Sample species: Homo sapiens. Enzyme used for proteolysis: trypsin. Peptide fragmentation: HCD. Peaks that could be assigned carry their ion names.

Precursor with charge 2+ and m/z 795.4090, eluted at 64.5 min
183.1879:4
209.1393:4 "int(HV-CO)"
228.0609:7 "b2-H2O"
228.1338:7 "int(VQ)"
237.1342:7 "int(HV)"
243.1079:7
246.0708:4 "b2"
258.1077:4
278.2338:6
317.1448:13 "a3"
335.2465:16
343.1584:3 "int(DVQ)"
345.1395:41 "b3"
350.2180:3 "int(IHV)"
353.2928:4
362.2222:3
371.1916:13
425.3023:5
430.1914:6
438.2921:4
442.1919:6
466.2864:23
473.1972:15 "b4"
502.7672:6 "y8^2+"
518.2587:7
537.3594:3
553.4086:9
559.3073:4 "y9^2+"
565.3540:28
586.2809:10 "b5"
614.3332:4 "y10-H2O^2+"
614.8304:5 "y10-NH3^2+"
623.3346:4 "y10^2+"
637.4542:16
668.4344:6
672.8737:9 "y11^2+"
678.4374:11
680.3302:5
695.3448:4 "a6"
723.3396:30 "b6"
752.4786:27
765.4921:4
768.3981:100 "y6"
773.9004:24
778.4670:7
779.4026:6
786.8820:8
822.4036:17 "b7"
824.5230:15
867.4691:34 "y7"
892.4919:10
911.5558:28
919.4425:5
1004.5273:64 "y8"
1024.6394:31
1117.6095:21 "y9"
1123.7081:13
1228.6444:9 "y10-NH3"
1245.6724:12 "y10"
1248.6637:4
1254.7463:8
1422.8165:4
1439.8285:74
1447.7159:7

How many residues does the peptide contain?
A total of 13 residues.

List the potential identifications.
[Carbamyl]-SDVQIHVPTFTFR
Match confidence: 0.99

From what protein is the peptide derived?
Interferon-inducible double-stranded RNA-dependent protein kinase activator A (PRKRA, O75569), residues 57 to 69.

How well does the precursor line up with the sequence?
Compared with the calculated m/z (795.4072), the error amounts to +2.3 ppm.